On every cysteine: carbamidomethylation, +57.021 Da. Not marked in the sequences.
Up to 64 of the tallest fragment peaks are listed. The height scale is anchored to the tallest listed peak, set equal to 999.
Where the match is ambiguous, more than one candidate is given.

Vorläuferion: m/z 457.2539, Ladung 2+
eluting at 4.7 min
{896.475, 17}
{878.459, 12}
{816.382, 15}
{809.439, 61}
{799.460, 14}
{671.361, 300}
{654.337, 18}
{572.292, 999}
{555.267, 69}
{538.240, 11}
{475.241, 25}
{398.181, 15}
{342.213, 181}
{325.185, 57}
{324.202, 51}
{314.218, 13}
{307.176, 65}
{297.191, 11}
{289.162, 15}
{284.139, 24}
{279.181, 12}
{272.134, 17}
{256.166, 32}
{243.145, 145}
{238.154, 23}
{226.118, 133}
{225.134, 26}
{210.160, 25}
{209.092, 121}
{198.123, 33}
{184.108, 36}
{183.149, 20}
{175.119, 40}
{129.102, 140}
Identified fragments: 175.119 is y1 +R, 289.162 is y2 +N, 475.241 is y3 +W, 572.292 is y4 +P, 671.361 is y5 +V, 799.460 is y6 +K, 243.145 is b2 +NK, 342.213 is b3 +V, 272.134 is y2-17, 555.267 is y4-17, 654.337 is y5-17, 225.134 is b2-18, 226.118 is b2-17, 324.202 is b3-18, 325.185 is b3-17, 314.218 is a3, 284.139 is internal-PW, 398.181 is internal-PWN
Best candidate: NKVPWNR
P(correct): 0.99
Mods: none
Chemical formula: C41H64N14O10
Precursor error: +0.3 ppm
Bond coverage: 6 of 6
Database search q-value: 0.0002
Measured neutral mass: 912.493 Da
Order not shown by the fragments: none

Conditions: The proteins had been digested by trypsin. MS/MS acquired on Orbitrap Fusion Lumos.